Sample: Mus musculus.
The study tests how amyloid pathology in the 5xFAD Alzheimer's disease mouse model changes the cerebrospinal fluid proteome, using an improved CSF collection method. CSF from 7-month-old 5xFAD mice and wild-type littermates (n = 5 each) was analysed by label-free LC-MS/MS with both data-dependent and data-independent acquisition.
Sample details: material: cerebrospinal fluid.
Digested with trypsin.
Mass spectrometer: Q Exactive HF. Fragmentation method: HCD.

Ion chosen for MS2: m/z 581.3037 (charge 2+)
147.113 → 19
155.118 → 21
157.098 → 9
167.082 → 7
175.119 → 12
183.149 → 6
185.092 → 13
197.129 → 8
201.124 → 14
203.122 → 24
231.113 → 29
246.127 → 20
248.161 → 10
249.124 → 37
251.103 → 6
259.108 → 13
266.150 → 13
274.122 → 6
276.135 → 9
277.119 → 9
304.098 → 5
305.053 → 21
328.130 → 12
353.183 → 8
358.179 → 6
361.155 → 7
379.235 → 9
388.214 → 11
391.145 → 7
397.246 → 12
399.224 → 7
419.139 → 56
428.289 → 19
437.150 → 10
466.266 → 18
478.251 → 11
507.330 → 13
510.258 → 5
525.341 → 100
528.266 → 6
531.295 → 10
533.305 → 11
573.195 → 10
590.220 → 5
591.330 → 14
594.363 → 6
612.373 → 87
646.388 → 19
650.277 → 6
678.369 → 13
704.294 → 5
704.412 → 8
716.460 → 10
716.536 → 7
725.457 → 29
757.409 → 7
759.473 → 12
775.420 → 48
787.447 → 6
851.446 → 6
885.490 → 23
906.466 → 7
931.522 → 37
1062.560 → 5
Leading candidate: EFC[+57.0215]LSPPALK, 99%
Calculated monoisotopic mass: 1160.5900 Da | Precursor error: +2.5 ppm | Explained intensity: 49% | Backbone bonds with an ion: 6 of 9 | Taxon: Mus musculus
Marked peaks: 147.113 [y1]; 157.098 [int(SP-CO)]; 167.082 [int(SP-H2O)]; 185.092 [int(SP)]; 246.127 [int(C[+57.0215]L-CO)]; 249.124 [a2]; 259.108 [b2-H2O]; 266.150 [int(PPA)]; 274.122 [int(C[+57.0215]L)]; 277.119 [b2]; 353.183 [int(SPPA)]; 361.155 [int(C[+57.0215]LS)]; 379.235 [int(PPAL)]; 419.139 [b3-H2O]; 428.289 [y4]; 437.150 [b3]; 525.341 [y5]; 594.363 [y6-H2O]; 612.373 [y6]; 725.457 [y7]; 885.490 [y8]
Probable co-eluting peptide: ISYGNDALMPSLTETK [z=3] - 201.124 [b2]; 248.161 [y2]; 478.251 [y4]; 650.277 [b6]; 678.369 [y6]; 775.420 [y7]; 906.466 [y8]